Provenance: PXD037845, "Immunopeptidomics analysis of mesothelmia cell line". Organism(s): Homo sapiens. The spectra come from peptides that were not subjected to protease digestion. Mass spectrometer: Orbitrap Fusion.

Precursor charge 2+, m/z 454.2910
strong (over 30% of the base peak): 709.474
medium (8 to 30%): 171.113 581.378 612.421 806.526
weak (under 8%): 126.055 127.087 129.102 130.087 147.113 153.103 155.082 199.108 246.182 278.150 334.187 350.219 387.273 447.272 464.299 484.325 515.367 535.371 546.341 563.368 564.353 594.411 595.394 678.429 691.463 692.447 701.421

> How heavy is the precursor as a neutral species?
It comes to 906.567 Da, via (m/z − 1.00728) × 2.

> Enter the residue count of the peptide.
8 amino acid residues.

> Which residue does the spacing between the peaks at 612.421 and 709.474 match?
They sit 97.053 apart, and that matches proline (P) (residue mass 97.053).

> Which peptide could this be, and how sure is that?
TPPPRLVK (near certain)

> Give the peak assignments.
y(1)-H2O = 129.102, y(1)-NH3 = 130.087, y(1) = 147.113, a(2) = 171.113, b(2) = 199.108, y(2) = 246.182, b(3)-H2O = 278.150, internal-PPRL = 464.299, y(4) = 515.367, internal-PPRLV = 563.368, y(5)-NH3 = 595.394, y(5) = 612.421, y(6)-NH3 = 692.447, y(6) = 709.474, y(7) = 806.526

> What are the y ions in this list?
y1, y2, y4, y5, y6 and y7.

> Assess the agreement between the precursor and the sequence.
The calculated value is m/z 454.2898, and the resulting error is +2.6 ppm.

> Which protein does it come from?
Tyrosine-protein kinase ABL1 (ABL1, P00519), residues 781 to 788.

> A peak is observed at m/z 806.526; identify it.
The ion observed at m/z 806.526 is y(7). It represents the last 7 residues (PPPRLVK), charge 1+.